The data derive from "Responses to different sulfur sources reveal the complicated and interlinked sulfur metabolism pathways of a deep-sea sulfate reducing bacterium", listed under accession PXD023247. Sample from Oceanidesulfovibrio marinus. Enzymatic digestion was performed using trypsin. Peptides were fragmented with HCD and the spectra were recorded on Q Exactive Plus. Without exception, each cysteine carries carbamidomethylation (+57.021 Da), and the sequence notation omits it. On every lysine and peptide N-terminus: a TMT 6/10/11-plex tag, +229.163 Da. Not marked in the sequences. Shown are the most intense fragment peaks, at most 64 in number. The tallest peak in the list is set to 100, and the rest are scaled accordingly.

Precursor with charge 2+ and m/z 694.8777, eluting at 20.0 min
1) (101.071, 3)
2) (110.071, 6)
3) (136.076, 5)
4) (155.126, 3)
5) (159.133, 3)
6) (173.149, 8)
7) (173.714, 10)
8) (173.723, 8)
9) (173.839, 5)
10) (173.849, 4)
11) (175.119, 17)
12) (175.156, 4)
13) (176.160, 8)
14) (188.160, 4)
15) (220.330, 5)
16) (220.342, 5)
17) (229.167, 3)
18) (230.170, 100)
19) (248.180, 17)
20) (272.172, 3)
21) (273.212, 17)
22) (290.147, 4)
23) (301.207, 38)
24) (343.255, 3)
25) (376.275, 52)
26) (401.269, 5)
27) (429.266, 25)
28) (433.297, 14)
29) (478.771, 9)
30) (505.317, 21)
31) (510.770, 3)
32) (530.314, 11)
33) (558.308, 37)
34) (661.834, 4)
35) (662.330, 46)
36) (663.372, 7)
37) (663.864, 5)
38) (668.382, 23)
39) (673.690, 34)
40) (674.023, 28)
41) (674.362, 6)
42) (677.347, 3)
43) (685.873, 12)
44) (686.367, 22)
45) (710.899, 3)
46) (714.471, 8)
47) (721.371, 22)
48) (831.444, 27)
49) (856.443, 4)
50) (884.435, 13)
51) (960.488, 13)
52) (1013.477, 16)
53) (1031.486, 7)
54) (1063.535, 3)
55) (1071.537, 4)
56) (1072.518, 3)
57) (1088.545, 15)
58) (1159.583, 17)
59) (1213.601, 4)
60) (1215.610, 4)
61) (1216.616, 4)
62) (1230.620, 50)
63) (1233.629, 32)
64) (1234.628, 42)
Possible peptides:
1. AQEYYEK [high]
Chemical formula: C58[13C]8H99N11[15N]2O19; Bonds covered: 6 of 6; Taxon: Oceanidesulfovibrio marinus; Observed mass: 1387.741 Da
Ions assigned: {"101.071": "imm Q", "136.076": "imm Y", "230.170": "intact tag", "273.212": "a1", "301.207": "b1", "376.275": "y1", "401.269": "a2", "429.266": "b2", "505.317": "y2", "530.314": "a3", "558.308": "b3", "668.382": "y3", "685.873": "precursor-H2O(2+)", "686.367": "precursor-NH3(2+)", "721.371": "b4", "831.444": "y4", "856.443": "a5", "884.435": "b5", "960.488": "y5", "1013.477": "b6", "1088.545": "y6"}